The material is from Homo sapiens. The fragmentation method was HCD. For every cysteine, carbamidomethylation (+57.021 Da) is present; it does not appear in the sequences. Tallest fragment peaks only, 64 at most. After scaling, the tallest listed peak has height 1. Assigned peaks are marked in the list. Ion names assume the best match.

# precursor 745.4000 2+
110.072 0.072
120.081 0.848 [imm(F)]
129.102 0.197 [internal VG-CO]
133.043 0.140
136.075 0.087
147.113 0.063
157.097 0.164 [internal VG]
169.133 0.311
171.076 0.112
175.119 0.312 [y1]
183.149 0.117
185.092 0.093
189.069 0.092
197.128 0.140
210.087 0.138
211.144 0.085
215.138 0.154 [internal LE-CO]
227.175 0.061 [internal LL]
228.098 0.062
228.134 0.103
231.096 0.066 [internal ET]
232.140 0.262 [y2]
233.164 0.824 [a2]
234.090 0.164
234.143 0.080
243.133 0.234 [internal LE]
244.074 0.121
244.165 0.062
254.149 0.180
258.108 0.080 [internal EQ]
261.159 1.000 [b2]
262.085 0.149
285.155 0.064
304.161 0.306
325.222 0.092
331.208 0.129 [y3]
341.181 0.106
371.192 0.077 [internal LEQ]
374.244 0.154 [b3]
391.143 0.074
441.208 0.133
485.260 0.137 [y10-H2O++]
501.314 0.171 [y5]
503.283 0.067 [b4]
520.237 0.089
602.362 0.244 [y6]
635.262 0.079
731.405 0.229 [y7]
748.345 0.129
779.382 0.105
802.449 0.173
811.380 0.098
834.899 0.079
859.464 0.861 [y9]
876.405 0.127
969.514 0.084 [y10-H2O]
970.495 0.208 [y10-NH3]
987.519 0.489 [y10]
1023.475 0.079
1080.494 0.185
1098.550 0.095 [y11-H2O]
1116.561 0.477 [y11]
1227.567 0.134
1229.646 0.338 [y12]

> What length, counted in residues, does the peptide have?
Residue count: 14.

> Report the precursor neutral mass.
1488.785 Da [(m/z − 1.00728) × 2].

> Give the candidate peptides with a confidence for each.
- FLLEQGAETGLVGR [0.90]

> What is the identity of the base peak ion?
At m/z 261.159: b2, corresponding to the first 2 residues (FL), charge 1+.

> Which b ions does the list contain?
b2, b3 and b4.

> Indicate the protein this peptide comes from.
Protocadherin gamma-C3 (PCDHGC3, Q9UN70), residues 495 to 508.

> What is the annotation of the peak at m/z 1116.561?
The peak at m/z 1116.561 is y11: the last 11 residues (EQGAETGLVGR), charge 1+.